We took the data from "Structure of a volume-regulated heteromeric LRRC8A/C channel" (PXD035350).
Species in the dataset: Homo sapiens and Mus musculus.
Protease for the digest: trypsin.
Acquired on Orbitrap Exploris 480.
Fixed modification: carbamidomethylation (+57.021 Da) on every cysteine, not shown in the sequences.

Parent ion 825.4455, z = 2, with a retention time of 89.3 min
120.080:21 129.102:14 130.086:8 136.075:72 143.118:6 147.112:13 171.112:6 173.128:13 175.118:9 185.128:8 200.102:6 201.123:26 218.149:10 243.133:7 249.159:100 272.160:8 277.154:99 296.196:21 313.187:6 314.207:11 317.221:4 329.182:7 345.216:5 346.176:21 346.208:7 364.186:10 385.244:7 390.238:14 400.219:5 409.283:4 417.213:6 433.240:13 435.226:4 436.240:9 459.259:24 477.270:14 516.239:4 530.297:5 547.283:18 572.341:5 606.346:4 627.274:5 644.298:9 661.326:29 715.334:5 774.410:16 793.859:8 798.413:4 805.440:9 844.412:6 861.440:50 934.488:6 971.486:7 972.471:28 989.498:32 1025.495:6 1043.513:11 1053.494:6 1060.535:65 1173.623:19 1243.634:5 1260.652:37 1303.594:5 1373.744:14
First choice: YLLSLAQSLNNSQAK (prob. 0.99)
PTMs: none
Molecular formula: C72H120N20O24
Bonds covered: 13 of 14
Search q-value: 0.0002
Source protein: Tetratricopeptide repeat protein 28 (TTC28, Q96AY4)
Location: 699-713
Organism: Homo sapiens
Residues whose order the peaks leave open: Y1-L2
Peak assignments: y1 = 147.11, y2 = 218.15, y3 = 346.21, y4 = 433.24, y5 = 547.28, y6 = 661.33, y7 = 774.41, y8 = 861.44, y9 = 989.50, y10 = 1060.54, y11 = 1173.62, y12 = 1260.65, y13 = 1373.74, b2 = 277.15, b3 = 390.24, b4 = 477.27, y1-H2O = 129.10, y1-NH3 = 130.09, y2-NH3 = 201.12, y3-NH3 = 329.18, y6-NH3 = 644.30, y8-NH3 = 844.41, y9-H2O = 971.49, y9-NH3 = 972.47, y10-NH3 = 1043.51, y12-NH3 = 1243.63, b4-H2O = 459.26, b5-H2O = 572.34, a2 = 249.16, int(LA) = 185.13, int(AQ) = 200.10, int(SLA) = 272.16, int(LLS-H2O) = 296.20, int(LAQ) = 313.19, int(LLS) = 314.21, int(LSLA) = 385.24, int(SLAQ) = 400.22, immonium Y = 136.08